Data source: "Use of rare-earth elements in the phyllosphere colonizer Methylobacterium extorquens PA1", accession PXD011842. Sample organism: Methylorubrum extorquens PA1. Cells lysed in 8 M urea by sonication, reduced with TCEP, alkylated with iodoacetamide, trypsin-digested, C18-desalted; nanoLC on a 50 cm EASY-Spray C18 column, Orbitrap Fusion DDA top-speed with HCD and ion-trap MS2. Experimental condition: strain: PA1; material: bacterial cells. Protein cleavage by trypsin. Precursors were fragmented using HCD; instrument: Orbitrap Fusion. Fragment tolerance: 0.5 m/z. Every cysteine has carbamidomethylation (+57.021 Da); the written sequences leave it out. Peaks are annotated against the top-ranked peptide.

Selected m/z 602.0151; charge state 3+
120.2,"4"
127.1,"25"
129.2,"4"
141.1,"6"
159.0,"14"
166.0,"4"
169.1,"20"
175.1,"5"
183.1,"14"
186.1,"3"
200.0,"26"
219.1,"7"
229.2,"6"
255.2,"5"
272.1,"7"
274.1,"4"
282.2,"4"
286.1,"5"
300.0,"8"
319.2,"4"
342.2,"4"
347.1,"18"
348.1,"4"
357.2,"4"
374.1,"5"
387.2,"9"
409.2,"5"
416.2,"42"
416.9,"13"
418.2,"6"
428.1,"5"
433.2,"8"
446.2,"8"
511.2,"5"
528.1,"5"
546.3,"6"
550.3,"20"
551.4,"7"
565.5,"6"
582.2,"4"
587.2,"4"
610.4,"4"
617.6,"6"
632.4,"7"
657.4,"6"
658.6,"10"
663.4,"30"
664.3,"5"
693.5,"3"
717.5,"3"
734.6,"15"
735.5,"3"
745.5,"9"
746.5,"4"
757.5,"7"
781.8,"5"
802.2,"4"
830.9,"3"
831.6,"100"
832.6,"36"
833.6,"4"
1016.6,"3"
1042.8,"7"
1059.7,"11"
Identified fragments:
y(1) +R 175.1
y(2) +V 274.1
y(3) +L 387.2
y(4) +Y 550.3
y(5) +I 663.4
y(6) +A 734.6
y(7) +P 831.6
y(7)^2+ 416.2
y(9) +GK(carb) 1059.7
b(2) +AQ 200.0
b(3) +F 347.1
b(4) +V 446.2
b(5) +W 632.4
b(6) +L 745.5
b(2)-NH3 183.1
a(3) 319.2
imm F 120.2
imm W 159.0
y(4) isotope 551.4
y(5) isotope 664.3
y(6) isotope 735.5
b(6) isotope 746.5
y(7) isotope 832.6
Potential peptides:
* AQFVWLGK(carb)PAIYLVR: 90%
Elemental formula: C88H134N22O19 | Theoretical neutral mass: 1803.0196 Da | Matched intensity: 61% | Bonds covered: 12 of 14